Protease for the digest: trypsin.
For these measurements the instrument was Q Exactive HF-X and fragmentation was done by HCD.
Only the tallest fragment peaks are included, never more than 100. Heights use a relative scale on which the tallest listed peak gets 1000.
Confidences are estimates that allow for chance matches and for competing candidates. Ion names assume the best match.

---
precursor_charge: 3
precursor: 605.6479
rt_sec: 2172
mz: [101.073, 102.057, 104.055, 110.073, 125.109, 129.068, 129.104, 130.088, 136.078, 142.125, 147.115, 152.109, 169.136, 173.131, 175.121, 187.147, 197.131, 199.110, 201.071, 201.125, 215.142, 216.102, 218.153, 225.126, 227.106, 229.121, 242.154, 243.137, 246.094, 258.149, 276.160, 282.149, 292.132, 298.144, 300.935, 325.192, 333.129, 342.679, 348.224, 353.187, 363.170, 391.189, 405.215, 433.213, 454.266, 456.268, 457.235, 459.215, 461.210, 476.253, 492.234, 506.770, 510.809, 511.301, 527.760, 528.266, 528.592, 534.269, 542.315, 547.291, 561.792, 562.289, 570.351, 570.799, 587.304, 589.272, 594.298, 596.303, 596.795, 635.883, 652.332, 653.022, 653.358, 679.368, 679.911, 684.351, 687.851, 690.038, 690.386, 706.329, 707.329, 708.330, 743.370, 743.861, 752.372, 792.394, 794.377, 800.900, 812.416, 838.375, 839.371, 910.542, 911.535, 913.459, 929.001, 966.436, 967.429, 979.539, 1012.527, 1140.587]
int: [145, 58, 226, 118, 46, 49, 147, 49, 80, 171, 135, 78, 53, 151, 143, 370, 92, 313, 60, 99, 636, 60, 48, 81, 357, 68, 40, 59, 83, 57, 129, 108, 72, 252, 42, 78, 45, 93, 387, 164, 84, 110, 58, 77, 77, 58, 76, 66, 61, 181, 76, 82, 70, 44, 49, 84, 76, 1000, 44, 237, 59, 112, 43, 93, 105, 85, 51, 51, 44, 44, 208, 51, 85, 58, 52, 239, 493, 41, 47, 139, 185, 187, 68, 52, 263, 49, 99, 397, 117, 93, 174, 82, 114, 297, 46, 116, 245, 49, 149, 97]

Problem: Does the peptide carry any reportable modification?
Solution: No modifications to list.

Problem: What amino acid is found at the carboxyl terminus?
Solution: Residue: arginine (R).

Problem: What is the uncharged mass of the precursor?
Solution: 1813.922 Da, from (m/z − 1.00728) × 3.

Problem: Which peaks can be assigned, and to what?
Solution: y1 +R = 175.121 | y3 +TE = 405.215 | y4 +A = 476.253 | y5 +A = 547.291 | y6 +H = 684.351 | y6++ = 342.679 | y7 +Q = 812.416 | y8 +T = 913.459 | y8++ = 457.235 | y9 +V = 1012.527 | y9++ = 506.770 | y10 +Q = 1140.587 | y10++ = 570.799 | y11++ +Y = 652.332 | y12++ +A = 687.851 | y13++ +E = 752.372 | y14++ +P = 800.900 | y14+++ = 534.269 | b2 +LT = 215.142 | y10-H2O++ = 561.792 | y10-NH3++ = 562.289 | y13-H2O++ = 743.370 | y13-NH3++ = 743.861 | y14-NH3++ = 792.394 | b2-H2O = 197.131 | a2 = 187.147 | internal PEA = 298.144 | internal AYQ = 363.170 | internal PEAY = 461.210 | internal PEAYQ = 589.272 | Q immonium = 101.073 | E immonium = 102.057 | H immonium = 110.073 | Y immonium = 136.078

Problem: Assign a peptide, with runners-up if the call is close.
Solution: LTPEAYQVTQHAATER
Confidence: very strong, 99%